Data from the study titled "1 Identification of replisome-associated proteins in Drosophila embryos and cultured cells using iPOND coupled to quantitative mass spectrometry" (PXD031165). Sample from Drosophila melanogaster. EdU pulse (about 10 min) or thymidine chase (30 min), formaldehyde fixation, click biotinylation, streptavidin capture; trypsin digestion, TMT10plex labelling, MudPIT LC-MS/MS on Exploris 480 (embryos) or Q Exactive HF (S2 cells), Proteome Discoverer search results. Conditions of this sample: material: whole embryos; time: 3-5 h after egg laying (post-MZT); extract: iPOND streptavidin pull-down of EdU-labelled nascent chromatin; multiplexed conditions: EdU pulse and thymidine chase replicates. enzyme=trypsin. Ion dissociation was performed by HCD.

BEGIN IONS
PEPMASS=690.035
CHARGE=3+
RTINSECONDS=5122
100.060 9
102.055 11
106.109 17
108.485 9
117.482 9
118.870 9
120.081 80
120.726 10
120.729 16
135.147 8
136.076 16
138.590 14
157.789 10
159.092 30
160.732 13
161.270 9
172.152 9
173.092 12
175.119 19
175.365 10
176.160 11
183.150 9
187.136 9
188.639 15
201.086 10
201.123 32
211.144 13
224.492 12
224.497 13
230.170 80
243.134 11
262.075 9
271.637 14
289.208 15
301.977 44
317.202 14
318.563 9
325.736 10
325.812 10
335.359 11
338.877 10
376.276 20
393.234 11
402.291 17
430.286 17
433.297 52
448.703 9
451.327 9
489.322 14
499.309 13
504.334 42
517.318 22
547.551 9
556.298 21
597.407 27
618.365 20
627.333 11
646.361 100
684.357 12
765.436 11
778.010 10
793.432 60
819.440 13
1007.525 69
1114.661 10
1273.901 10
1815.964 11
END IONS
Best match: (+229.16)-SISEFVDLEAEDAGK(+229.16), probability 99%
Chemical formula: C85[13C]8H148N18[15N]2O32 | Calculated monoisotopic mass: 2067.0778 Da | Intensity explained: 59% | Precursor neutral mass: 2067.083 Da
Annotation: 102.055 -> E immonium, 120.081 -> F immonium, 173.092 -> internal EA-CO, 188.639 -> y1²⁺, 201.086 -> internal EA, 201.123 -> internal IS, 230.170 -> cleaved tag, 243.134 -> internal LE, 289.208 -> a1, 317.202 -> b1, 376.276 -> y1, 402.291 -> a2, 430.286 -> b2, 433.297 -> y2, 489.322 -> a3, 499.309 -> b3-H2O, 504.334 -> y3, 517.318 -> b3, 618.365 -> a4, 646.361 -> b4, 684.357 -> precursor-NH3³⁺, 765.436 -> a5, 793.432 -> b5, 819.440 -> y6, 1007.525 -> b7